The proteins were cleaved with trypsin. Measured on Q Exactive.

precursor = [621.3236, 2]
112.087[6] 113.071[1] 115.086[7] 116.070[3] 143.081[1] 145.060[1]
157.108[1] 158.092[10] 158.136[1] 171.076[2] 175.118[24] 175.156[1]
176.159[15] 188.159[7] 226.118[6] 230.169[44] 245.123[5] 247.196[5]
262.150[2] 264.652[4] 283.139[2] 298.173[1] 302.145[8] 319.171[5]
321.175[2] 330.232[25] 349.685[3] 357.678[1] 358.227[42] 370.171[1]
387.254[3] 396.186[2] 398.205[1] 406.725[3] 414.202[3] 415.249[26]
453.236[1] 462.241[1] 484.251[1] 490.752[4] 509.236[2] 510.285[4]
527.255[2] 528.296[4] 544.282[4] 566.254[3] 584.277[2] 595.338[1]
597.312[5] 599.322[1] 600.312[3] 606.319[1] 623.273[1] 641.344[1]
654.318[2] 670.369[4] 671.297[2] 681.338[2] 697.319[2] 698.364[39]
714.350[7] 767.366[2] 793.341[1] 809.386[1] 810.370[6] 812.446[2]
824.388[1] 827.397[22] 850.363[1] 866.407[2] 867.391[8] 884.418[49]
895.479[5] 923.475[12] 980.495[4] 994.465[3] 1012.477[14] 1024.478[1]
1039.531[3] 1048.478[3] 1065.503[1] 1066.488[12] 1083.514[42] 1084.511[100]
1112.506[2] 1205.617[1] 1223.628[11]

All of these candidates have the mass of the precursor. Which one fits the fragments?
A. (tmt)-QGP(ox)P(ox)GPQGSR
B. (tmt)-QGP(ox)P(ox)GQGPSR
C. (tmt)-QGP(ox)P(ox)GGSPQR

Candidate A, (tmt)-QGP(ox)P(ox)GPQGSR. Totals of matched b and y ions: 16 for A, 14 for B and 12 for C.

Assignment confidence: 90%
Fragment annotation:
884.42: y9+
230.17: cleaved tag
358.23: b1+
698.36: b5+
415.25: b2+
330.23: a1+
175.12: y1+
827.40: y8+
923.48: b7+
158.09: y1-NH3+
867.39: y9-NH3+
302.15: y3-NH3+
714.35: y7+
810.37: y8-NH3+
112.09: imm. R-NH3
226.12: internal-PQ
319.17: y3+
895.48: a7+
245.12: y2-NH3+
528.30: b3+
544.28: y5+
670.37: a5+
980.50: b8+
510.29: b3-H2O+
387.25: a2+
414.20: y8++
566.25: internal-P(ox)P(ox)GPQG
866.41: y9-H2O+
527.26: y5-NH3+
697.32: y7-NH3+
681.34: b5-NH3+
509.24: internal-P(ox)P(ox)GPQ
584.28: y6-NH3+
262.15: y2+
283.14: internal-GPQ
396.19: internal-P(ox)GPQ
171.08: internal-GP(ox)
809.39: y8-H2O+
641.34: b4+
157.11: y1-H2O+
145.06: internal-GS
370.17: internal-PQGS
357.68: y7++
143.08: internal-GP(ox)-CO